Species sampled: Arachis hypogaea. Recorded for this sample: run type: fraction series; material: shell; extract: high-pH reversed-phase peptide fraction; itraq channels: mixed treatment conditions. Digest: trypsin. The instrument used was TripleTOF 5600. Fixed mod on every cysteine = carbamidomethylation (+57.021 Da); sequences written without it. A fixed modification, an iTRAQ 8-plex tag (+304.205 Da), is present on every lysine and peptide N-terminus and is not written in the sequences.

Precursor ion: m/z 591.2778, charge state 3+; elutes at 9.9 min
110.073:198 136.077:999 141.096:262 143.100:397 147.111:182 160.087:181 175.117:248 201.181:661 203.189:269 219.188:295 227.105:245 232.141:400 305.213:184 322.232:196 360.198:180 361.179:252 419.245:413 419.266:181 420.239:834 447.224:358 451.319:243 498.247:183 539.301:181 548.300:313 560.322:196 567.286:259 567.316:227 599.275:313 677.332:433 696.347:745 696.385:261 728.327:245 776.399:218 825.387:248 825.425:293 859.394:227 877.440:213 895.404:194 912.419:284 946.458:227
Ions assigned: 175.117 y1 +R | 360.198 y4 +GGA | 447.224 y5 +S | 560.322 y6 +L | 776.399 y8 +SE | 877.440 y9 +T | 548.300 b2 +NE | 677.332 b3 +E | 895.404 b5 +MS | 946.458 y10-H2O | 305.213 intact tag
ID: NEEMSTSELSGGAR (95%)
Modifications: only the fixed ones; Molecular formula: C63[13C]7H118N21[15N]O29S; Share of listed intensity explained: 22%; Bonds covered: 8 of 13; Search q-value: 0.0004; Precursor neutral mass: 1770.812 Da; Order taken from the database: N1-E2, M4-S5, S7-E8, G11-A13
Likely co-fragmented peptide: DFEYSPETHEGR (3+, m/z 590.94): 232.141 y2 | 361.179 y3 | 696.347 b3 | 728.327 y6 | 825.387 y7 | 912.419 y8